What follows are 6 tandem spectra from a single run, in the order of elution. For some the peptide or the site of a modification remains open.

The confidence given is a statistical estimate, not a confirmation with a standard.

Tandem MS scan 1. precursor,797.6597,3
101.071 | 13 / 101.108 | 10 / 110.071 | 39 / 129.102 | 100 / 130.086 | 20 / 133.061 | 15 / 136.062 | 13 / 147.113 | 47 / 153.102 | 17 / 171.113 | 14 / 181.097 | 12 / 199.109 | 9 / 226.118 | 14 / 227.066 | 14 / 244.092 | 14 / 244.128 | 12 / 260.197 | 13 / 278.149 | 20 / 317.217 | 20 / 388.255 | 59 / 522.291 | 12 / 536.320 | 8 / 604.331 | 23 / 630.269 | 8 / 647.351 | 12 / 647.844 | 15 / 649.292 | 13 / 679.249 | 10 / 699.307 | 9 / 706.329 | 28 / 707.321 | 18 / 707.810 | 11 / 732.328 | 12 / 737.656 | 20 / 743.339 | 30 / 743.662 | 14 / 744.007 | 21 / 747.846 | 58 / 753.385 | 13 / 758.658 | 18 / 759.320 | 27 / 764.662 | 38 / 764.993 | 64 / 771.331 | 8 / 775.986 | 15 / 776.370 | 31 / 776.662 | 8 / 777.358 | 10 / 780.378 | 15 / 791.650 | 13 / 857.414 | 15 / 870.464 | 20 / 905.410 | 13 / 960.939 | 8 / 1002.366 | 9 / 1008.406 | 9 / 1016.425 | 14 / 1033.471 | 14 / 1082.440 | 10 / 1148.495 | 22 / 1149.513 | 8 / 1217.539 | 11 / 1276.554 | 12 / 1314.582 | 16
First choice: KDQGGYT(+79.97)M(+15.99)HQDQEGDTDAGLK via the M+1 peak
Certainty: very high
Elemental formula: C93H145N28O42PS | Calculated mass: 2388.9529 Da | Organism: Homo sapiens
Assignments: 101.071: Imm-Q, 101.108: a(1)+, 110.071: Imm-H, 129.102: y(1)-H2O+, 130.086: y(1)-NH3+, 147.113: y(1)+, 226.118: b(2)-H2O+, 244.092: internal DAG, 244.128: b(2)+, 260.197: y(2)+, 317.217: y(3)+, 388.255: y(4)+, 604.331: y(6)+, 630.269: b(11)-H3PO4++, 649.292: b(6)+, 679.249: b(11)++, 707.321: y(13)++, 732.328: b(7)-H3PO4+, 764.662: parent-H3PO4+++, 764.993: parent-H3PO4+++ isotope, 775.986: parent-CH4SO+++, 776.370: y(8)+, 791.650: parent-NH3+++, 905.410: y(9)+, 1016.425: b(9)-H3PO4+, 1033.471: y(10)+, 1082.440: y(20)-H3PO4++, 1148.495: y(11)+, 1276.554: y(12)+

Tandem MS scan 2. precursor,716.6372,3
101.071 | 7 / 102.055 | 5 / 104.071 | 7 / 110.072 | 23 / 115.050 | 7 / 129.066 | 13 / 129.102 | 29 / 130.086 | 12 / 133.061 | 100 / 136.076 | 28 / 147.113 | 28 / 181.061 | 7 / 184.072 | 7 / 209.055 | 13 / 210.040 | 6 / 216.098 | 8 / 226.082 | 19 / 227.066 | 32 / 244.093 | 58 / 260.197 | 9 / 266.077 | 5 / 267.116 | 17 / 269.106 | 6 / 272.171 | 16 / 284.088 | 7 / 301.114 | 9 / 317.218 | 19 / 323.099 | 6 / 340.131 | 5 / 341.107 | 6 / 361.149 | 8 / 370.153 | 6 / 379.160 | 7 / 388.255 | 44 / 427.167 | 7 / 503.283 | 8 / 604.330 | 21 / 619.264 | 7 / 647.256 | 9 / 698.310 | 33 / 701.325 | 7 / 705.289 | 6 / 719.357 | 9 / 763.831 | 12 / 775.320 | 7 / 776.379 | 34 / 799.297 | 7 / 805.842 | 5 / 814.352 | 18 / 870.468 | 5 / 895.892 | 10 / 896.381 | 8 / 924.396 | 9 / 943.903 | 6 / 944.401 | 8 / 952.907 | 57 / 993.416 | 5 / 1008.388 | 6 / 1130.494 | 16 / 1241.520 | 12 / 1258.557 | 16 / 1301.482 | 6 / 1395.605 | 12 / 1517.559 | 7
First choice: DQGGYTMHQDQE(-18.01)GDTDAGLK
Certainty: low
Lower-ranked matches: DQGGYTMHQD(-18.01)QEGDTDAGLK [low]
These differ only in where the modification sits.
Organism: Homo sapiens
Assignments, taking the likeliest candidate: 101.071: Imm-Q, 110.072: Imm-H, 115.050: internal GG, 129.066: internal AG, 129.102: y(1)-H2O+, 130.086: y(1)-NH3+, 136.076: Imm-Y, 147.113: y(1)+, 216.098: a(2)+, 226.082: b(2)-H2O+, 227.066: b(2)-NH3+, 244.093: b(2)+, 260.197: y(2)+, 269.106: internal MH, 284.088: b(3)-NH3+, 301.114: b(3)+, 317.218: y(3)+, 341.107: b(4)-NH3+, 370.153: internal TMH, 379.160: internal GGYT, 388.255: y(4)+, 503.283: y(5)+, 604.330: y(6)+, 698.310: y(13)++, 719.357: y(7)+, 763.831: y(14)++, 776.379: y(8)+, 805.842: y(15)-NH3++, 814.352: y(15)++, 895.892: y(16)++, 924.396: y(17)++, 943.903: y(18)-H2O++, 944.401: y(18)-NH3++, 952.907: y(18)++, 1130.494: y(11)+, 1241.520: y(12)-NH3+, 1258.557: y(12)+, 1395.605: y(13)+

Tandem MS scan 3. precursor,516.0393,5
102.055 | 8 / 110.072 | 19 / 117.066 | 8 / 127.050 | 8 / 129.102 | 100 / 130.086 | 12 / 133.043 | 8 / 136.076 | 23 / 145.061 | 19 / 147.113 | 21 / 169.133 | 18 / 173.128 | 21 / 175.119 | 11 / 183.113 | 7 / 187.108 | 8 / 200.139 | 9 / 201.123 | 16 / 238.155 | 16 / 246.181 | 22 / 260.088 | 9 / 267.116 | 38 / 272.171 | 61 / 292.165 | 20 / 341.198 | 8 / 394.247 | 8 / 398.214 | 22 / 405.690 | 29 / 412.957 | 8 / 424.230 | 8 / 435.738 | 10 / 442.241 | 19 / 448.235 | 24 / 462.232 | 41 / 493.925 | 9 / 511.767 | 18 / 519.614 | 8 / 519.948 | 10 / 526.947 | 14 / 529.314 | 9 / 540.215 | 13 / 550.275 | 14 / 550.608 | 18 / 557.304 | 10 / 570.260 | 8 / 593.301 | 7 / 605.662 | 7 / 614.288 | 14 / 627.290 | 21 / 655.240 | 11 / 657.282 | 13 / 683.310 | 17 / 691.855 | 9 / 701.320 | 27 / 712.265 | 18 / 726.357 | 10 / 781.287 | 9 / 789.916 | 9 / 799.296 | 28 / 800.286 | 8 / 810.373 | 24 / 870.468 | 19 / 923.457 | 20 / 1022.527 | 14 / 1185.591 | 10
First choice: AKTDHGAEIVYKS(+79.97)PVVSGDTS(+79.97)PR via the M+2 peak
Certainty: high
Elemental formula: C104H170N30O42P2 | Calculated mass: 2573.1564 Da | Organism: Homo sapiens
Assignments: 102.055: Imm-E, 110.072: Imm-H, 117.066: internal SG-CO, 127.050: internal SG-H2O, 136.076: Imm-Y, 145.061: internal SG, 175.119: y(1)+, 183.113: b(2)-NH3+, 187.108: internal VS, 200.139: b(2)+, 260.088: internal SGD, 272.171: y(2)+, 292.165: internal YK, 405.690: b(8)++, 442.241: y(4)-H3PO4+, 462.232: b(9)++, 511.767: b(10)++, 540.215: y(4)+, 593.301: b(11)++, 614.288: y(6)-H3PO4+, 655.240: y(5)+, 691.855: b(13)-H3PO4++, 701.320: y(7)-H3PO4+, 712.265: y(6)+, 781.287: y(7)-H2O+, 789.916: b(15)-H3PO4++, 799.296: y(7)+, 810.373: b(8)+, 923.457: b(9)+, 1022.527: b(10)+, 1185.591: b(11)+

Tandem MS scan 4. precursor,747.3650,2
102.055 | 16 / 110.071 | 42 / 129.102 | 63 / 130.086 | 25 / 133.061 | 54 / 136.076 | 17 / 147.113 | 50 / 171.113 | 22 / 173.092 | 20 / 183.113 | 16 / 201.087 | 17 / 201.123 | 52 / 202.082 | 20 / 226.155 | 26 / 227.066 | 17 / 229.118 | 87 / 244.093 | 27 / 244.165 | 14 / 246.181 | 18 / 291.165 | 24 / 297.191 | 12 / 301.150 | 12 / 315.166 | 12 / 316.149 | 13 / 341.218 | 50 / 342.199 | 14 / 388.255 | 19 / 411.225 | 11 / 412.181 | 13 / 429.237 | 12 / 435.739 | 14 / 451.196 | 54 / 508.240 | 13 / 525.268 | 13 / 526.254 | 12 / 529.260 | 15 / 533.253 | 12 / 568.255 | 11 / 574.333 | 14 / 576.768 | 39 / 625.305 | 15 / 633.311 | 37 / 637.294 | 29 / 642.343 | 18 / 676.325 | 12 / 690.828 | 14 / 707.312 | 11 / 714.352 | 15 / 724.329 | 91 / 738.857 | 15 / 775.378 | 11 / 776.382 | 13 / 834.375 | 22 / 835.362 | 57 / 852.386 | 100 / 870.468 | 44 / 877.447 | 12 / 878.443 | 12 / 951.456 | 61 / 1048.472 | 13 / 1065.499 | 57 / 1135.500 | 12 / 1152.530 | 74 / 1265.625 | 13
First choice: LDLSNVQSK(+58.01)C(+57.02)GSK
Certainty: moderate
Assignments: 129.102: y(1)-H2O+, 130.086: y(1)-NH3+, 147.113: y(1)+, 201.123: a(2)+, 202.082: internal SN, 229.118: b(2)+, 291.165: y(3)+, 301.150: internal SNV, 315.166: internal LSN, 316.149: internal DLS, 342.199: b(3)+, 411.225: b(4)-H2O+, 429.237: b(4)+, 451.196: y(4)+, 525.268: b(5)-H2O+, 526.254: b(5)-NH3+, 533.253: y(9)++, 568.255: y(10)-NH3++, 576.768: y(10)++, 633.311: y(11)++, 637.294: y(5)+, 642.343: b(6)+, 690.828: y(12)++, 724.329: y(6)+, 738.857: parent-NH3++, 834.375: y(7)-H2O+, 835.362: y(7)-NH3+, 852.386: y(7)+, 951.456: y(8)+, 1048.472: y(9)-NH3+, 1065.499: y(9)+, 1135.500: y(10)-NH3+, 1152.530: y(10)+, 1265.625: y(11)+

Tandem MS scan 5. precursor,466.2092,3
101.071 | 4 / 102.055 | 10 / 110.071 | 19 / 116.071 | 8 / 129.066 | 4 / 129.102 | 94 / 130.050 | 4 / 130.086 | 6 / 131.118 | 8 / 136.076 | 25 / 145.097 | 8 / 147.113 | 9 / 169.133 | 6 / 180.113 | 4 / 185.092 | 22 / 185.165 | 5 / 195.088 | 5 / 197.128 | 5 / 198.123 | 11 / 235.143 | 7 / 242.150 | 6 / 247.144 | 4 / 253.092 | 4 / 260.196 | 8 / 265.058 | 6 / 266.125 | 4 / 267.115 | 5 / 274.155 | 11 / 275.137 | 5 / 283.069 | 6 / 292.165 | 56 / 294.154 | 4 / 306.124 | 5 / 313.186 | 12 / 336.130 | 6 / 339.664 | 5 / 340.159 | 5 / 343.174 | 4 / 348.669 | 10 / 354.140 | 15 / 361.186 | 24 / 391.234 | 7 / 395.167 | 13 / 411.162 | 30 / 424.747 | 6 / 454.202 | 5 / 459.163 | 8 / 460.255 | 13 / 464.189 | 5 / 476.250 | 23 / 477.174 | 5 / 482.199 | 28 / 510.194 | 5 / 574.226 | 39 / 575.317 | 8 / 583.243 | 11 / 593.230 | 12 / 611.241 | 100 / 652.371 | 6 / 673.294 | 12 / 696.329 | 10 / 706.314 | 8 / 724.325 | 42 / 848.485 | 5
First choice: TDHGAEIVYKS(+79.97)P
Certainty: very high
Elemental formula: C58H90N15O23P | Calculated mass: 1395.6072 Da | Precursor mass error: -1.0 ppm | Organism: Homo sapiens | Cleavage: one end was not made by the enzyme
Assignments: 101.071: internal GA-CO, 102.055: Imm-E, 110.071: Imm-H, 116.071: y(1)+, 129.066: internal GA, 136.076: Imm-Y, 185.092: y(2)-H3PO4+, 195.088: internal HG, 253.092: internal DH, 265.058: y(2)-H2O+, 266.125: internal HGA, 283.069: y(2)+, 292.165: internal YK, 306.124: b(6)++, 313.186: y(3)-H3PO4+, 336.130: b(3)-H2O+, 354.140: b(3)+, 391.234: internal VYK, 395.167: internal HGAE, 411.162: b(4)+, 454.202: a(5)+, 459.163: internal YKS(+79.97), 464.189: b(5)-H2O+, 476.250: y(4)-H3PO4+, 482.199: b(5)+, 574.226: y(4)+, 575.317: y(5)-H3PO4+, 583.243: a(6)+, 593.230: b(6)-H2O+, 611.241: b(6)+, 673.294: y(5)+, 696.329: a(7)+, 706.314: b(7)-H2O+, 724.325: b(7)+

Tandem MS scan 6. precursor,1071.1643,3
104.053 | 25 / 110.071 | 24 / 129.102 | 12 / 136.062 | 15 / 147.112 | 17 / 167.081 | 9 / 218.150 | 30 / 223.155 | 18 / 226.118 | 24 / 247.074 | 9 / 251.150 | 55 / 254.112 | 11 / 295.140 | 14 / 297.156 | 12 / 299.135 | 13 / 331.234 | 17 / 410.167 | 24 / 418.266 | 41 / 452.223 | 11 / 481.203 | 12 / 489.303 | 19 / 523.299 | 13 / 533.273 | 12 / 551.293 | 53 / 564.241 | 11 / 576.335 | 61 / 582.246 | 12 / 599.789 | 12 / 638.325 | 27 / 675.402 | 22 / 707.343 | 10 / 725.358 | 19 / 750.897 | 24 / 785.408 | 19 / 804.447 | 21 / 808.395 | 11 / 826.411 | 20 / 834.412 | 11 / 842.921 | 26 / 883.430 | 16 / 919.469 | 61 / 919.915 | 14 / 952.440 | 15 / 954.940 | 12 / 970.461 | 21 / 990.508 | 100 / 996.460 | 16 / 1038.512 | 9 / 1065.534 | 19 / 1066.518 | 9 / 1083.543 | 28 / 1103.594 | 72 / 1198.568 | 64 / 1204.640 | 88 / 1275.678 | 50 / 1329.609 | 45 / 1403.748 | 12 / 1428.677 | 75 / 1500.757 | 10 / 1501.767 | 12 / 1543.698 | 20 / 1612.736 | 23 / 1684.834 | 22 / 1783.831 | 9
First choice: HLSNVSSTGSIDMVDS(+79.97)P(+15.99)QLATLADEVSASLA
Certainty: high
Elemental formula: C130H216N35O55PS | Calculated mass: 3210.4639 Da | Precursor mass error: +2.2 ppm | Organism: Homo sapiens | Cleavage: one end was not made by the enzyme
Assignments: 104.053: Imm-M, 110.071: Imm-H, 223.155: a(2)+, 247.074: internal DM, 251.150: b(2)+, 452.223: b(4)+, 523.299: a(5)+, 551.293: b(5)+, 599.789: b(12)++, 638.325: b(6)+, 707.343: b(7)-H2O+, 725.358: b(7)+, 808.395: b(8)-H2O+, 826.411: b(8)+, 883.430: b(9)+, 952.440: b(10)-H2O+, 970.461: b(10)+, 1038.512: parent-H3PO4+++, 1065.534: b(11)-H2O+, 1066.518: b(11)-NH3+, 1083.543: b(11)+, 1198.568: b(12)+, 1329.609: b(13)+, 1428.677: b(14)+, 1501.767: y(15)+, 1543.698: b(15)+, 1612.736: b(16)-H3PO4+

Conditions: The material is from Homo sapiens. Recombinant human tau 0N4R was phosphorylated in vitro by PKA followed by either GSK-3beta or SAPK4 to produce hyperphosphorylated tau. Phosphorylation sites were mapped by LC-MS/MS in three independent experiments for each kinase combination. Conditions of this sample: material: recombinant tau 0N4R protein; genotype: wild type tau; treatment: PKA then SAPK4 phosphorylation. enzyme=trypsin. Instrument = Q Exactive.